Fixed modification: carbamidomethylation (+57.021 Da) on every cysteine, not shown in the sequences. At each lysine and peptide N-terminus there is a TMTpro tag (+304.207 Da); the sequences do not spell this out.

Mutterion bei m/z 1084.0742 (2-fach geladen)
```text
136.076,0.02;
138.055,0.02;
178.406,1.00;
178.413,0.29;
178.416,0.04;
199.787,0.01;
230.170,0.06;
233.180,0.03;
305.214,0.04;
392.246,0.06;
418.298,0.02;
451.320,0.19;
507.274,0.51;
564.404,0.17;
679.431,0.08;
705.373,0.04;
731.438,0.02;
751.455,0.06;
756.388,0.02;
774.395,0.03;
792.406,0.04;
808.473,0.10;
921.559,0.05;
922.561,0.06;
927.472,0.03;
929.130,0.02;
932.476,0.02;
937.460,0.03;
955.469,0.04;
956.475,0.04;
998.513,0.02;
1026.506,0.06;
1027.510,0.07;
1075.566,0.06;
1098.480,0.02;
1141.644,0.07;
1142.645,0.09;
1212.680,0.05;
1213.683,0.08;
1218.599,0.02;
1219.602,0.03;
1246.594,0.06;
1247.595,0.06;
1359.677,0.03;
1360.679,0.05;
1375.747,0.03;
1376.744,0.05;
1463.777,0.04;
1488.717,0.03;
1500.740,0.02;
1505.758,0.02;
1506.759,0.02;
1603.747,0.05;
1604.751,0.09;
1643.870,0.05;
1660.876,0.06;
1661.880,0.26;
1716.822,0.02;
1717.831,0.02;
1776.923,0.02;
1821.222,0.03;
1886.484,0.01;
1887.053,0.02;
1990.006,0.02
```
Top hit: SDPTSYAGYIEDLK
ID confidence: confident, 99%
Calculated monoisotopic mass: 2166.1342 Da; Precursor error: -0.1 ppm; Matched intensity: 53%; Protein: Sodium/potassium-transporting ATPase subunit beta-3 (ATP1B3, P54709); Organism: Homo sapiens; Neutral mass: 2166.134 Da; Order not fixed by the main ion series: P3-T4, G8-Y9
Peak identities:
136.076	imm. Y
305.214	intact tag
392.246	b1+
451.320	y1+
507.274	b2+
564.404	y2+
679.431	y3+
705.373	b4+
774.395	b5-H2O+
792.406	b5+
808.473	y4+
921.559	y5+
922.561	y5+ 13C
927.472	a6+
937.460	b6-H2O+
955.469	b6+
956.475	b6+ 13C
998.513	a7+
1026.506	b7+
1027.510	b7+ 13C
1075.566	prec-NH3++
1141.644	y7+
1142.645	y7+ 13C
1212.680	y8+
1218.599	a9+
1219.602	a9+ 13C
1246.594	b9+
1247.595	b9+ 13C
1359.677	b10+
1360.679	b10+ 13C
1375.747	y9+
1376.744	y9+ 13C
1488.717	b11+
1603.747	b12+
1604.751	b12+ 13C
1660.876	y12+
1716.822	b13+
1717.831	b13+ 13C

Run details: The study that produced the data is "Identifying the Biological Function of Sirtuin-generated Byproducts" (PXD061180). Sample: Homo sapiens. The sample: strain: HCT116; material: cell lysate; extract: soluble fraction after 48-58 °C heat gradient; multiplexed treatments: water control, O-acetyl-ADP-ribose, ADP-ribose, nicotinamide, NAD, AMP (1 mM each). Proteins were proteolysed with trypsin. Tandem mass spectra were obtained on Orbitrap Fusion Lumos by means of HCD fragmentation.